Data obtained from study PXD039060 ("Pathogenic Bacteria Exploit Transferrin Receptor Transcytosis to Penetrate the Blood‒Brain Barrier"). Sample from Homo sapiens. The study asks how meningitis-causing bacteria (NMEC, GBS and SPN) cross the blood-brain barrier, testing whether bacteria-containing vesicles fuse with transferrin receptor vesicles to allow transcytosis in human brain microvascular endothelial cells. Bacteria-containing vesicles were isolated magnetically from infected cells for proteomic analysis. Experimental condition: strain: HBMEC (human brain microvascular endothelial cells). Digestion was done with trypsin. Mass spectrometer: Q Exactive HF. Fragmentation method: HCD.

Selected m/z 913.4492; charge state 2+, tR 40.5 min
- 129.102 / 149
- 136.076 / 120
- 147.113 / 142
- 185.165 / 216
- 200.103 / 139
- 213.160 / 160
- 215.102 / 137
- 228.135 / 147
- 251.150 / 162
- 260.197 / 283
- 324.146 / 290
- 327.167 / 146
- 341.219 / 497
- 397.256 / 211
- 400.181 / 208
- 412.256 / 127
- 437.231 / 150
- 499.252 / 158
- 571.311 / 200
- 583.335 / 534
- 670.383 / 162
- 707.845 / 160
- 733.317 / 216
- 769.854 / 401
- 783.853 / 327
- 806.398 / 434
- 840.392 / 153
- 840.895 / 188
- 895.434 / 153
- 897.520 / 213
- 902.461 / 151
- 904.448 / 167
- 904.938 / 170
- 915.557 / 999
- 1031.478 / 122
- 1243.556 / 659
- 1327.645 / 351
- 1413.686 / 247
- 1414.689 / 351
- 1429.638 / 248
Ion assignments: 147.113 -> y1 +K, 260.197 -> y2 +L, 397.256 -> y3 +H, 583.335 -> y4 +W, 1327.645 -> y11, 806.398 -> y14++ +VNA, 215.102 -> b2 +VD, 499.252 -> b5 +VNA, 733.317 -> b7 +PD[+21.9819], 1031.478 -> b10 +VQA, 1243.556 -> b12 +PD, 1429.638 -> b13 +W, 783.853 -> b14++ +H, 840.392 -> b15++ +L, 129.102 -> y1-H2O, 904.448 -> prec-H2O++, 904.938 -> prec-NH3++, 200.103 -> internal QA, 228.135 -> internal VQ, 251.150 -> internal HL, 324.146 -> internal WH, 400.181 -> internal DVNA, 437.231 -> internal WHL, 840.895 -> b15++ 13C
Putative peptide: VDVNAPDVQAPDWHLK with a sodium ion in place of a proton (+21.982 Da); the site is not settled
Confidence: 90%
Organism: Homo sapiens
Observed mass: 1824.884 Da